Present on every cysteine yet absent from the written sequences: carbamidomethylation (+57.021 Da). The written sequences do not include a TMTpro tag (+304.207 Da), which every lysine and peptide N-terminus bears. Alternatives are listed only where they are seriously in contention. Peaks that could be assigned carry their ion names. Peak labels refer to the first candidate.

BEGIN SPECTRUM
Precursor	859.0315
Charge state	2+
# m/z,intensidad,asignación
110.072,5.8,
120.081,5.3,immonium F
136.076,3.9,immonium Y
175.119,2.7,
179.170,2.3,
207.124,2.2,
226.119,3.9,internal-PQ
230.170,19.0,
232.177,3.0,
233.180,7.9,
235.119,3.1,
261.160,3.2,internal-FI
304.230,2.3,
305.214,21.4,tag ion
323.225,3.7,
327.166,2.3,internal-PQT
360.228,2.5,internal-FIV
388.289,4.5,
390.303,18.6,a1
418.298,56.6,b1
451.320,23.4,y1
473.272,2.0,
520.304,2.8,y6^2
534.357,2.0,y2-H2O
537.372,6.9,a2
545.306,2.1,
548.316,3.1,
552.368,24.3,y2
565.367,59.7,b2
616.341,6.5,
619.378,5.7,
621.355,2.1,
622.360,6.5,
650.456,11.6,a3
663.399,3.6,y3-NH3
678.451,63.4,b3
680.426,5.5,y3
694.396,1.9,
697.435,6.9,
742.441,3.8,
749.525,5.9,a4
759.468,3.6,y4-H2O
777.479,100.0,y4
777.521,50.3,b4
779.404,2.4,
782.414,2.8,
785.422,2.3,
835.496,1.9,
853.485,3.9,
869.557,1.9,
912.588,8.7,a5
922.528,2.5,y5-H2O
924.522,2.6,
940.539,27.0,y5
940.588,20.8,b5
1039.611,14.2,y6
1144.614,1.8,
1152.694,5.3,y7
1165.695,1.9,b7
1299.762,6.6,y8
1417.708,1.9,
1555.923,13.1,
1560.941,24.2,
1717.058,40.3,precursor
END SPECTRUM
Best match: LFIVYPQTK (99%)
Modifications: only the fixed ones
Calculated monoisotopic mass: 1716.0471 Da
Intensity explained: 80%
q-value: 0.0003
Precursor neutral mass: 1716.048 Da

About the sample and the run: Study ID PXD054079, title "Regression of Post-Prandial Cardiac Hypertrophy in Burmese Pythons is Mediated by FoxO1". Sample from Python bivittatus. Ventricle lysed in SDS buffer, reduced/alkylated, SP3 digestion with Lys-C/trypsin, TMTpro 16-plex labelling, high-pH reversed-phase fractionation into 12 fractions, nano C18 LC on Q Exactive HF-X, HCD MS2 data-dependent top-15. The sample: material: heart ventricle tissue; mixed: pooled feeding timepoints (TMT multiplex). The peptides come from proteins digested with trypsin. Source instrument: Q Exactive HF-X. The peak lists were processed by MaxQuant, which moves fragments of known charge to their 1+ m/z.